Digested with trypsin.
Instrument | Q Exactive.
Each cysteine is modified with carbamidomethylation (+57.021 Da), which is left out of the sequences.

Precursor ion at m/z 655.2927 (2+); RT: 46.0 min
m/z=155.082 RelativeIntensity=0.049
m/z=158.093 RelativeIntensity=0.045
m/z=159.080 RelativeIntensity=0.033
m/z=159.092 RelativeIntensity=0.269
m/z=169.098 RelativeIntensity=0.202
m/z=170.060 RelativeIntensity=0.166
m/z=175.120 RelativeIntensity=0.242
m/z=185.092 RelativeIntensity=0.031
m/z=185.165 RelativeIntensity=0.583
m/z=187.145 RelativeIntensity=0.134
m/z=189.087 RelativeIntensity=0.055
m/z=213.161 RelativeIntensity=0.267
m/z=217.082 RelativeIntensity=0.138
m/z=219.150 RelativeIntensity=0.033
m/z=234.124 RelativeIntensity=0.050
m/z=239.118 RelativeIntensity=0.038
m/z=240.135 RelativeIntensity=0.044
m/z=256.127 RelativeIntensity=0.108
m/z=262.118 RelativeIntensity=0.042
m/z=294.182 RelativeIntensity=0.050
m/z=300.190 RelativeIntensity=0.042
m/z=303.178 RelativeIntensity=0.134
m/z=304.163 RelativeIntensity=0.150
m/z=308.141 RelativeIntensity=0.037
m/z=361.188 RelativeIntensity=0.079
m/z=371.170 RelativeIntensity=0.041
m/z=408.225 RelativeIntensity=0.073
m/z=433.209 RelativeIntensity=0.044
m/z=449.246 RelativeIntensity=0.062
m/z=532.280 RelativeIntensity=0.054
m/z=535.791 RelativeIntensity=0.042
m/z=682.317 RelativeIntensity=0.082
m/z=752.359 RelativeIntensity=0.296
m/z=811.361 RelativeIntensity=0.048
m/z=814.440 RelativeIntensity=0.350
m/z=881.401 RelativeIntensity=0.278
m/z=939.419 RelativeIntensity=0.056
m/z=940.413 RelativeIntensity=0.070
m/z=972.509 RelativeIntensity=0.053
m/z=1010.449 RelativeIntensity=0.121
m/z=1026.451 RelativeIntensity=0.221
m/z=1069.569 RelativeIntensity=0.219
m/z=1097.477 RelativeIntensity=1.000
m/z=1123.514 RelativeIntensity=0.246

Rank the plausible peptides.
WPSQEYSEQR
Reliability: very strong, 99%

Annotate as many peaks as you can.
158.093 is y1-NH3, 159.092 is imm. W, 175.120 is y1, 303.178 is y2, 371.170 is b3, 682.317 is y5, 811.361 is y6, 939.419 is y7, 1026.451 is y8, 1123.514 is y9
Probably mixed in: IVSEEGYVEER, 2+, precursor 655.32. Ions: 213.161 is b2, 300.190 is b3, 304.163 is y2, 433.209 is y3, 752.359 is y6, 881.401 is y7, 1010.449 is y8, 1097.477 is y9